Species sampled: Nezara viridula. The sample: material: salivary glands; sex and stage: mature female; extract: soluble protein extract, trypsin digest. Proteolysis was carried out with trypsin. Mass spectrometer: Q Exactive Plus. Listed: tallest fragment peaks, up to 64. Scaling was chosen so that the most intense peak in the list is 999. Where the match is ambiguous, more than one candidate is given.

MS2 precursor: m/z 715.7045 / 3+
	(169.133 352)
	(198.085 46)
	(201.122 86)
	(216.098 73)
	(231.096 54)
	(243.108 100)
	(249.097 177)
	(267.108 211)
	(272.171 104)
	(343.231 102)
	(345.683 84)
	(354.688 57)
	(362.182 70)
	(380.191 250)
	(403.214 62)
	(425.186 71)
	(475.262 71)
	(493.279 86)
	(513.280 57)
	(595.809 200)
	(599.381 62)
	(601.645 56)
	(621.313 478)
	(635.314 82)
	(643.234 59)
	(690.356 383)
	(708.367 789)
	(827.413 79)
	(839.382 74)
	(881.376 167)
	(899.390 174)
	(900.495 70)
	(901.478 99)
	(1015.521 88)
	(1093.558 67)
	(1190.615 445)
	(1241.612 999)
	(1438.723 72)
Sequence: EHLLSQPVPEDWDKQPVK
Reliability: 99%
Theoretical neutral mass: 2144.0902 Da
Precursor mass error: +0.7 ppm
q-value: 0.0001
Organism: Nezara viridula
Measured neutral mass: 2144.092 Da
Residues the ladder does not order: E1-H2, S5-Q6, P9-E10, W12-D13, K14-Q15, P16-K18
Peak labels:
m/z 198.085: int SQ-H2O
m/z 201.122: int LS
m/z 216.098: int SQ
m/z 249.097: b2-H2O
m/z 267.108: b2
m/z 343.231: y3
m/z 345.683: b6-H2O^2
m/z 354.688: b6^2
m/z 362.182: b3-H2O
m/z 380.191: b3
m/z 403.214: b7^2
m/z 475.262: b4-H2O
m/z 493.279: b4
m/z 599.381: y5
m/z 621.313: y10^2
m/z 643.234: int PEDWD
m/z 690.356: b6-H2O
m/z 708.367: b6
m/z 900.495: y7
m/z 1015.521: y8
m/z 1241.612: y10